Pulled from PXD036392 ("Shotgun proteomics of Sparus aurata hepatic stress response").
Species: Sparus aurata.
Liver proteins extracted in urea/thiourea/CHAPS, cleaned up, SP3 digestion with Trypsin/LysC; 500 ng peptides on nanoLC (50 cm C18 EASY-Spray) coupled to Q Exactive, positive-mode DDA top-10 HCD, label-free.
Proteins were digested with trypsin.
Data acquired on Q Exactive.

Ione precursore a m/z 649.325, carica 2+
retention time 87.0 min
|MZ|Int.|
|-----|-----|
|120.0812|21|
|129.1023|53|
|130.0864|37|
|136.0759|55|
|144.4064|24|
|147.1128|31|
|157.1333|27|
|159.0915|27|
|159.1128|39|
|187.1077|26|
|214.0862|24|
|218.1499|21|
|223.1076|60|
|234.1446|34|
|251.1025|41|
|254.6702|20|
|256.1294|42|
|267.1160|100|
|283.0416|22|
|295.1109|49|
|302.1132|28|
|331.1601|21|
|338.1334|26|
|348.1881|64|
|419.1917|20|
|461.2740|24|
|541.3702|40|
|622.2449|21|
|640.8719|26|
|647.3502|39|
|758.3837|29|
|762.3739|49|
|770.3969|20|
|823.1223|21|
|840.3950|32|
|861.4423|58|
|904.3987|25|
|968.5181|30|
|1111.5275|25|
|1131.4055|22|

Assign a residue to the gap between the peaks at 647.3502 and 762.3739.
The gap comes to 115.0237. The residue that fits is aspartate (D), residue mass 115.0269.

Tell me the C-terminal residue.
Residue: lysine (K).

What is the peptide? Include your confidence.
- VSSYVDWINSK (confidence 99%)

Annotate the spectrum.
y3 348.1881; int(SY-CO) 223.1076; y7 861.4423; Imm-Y 136.0759; y1-H2O 129.1023; y6 762.3739; b3-H2O 256.1294; int(SY) 251.1025; a2 159.1128; y5 647.3502; y1-NH3 130.0864; y2 234.1446; y1 147.1128; int(DW) 302.1132; Imm-W 159.0915; int(SSY) 338.1334; b2 187.1077; y9 1111.5275; y4 461.2740; y3-NH3 331.1601; b4-H2O 419.1917

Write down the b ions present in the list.
b2.

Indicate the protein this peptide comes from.
Elastase 2 like (LOC115584357, A0A671X6W7), residues 254 to 264.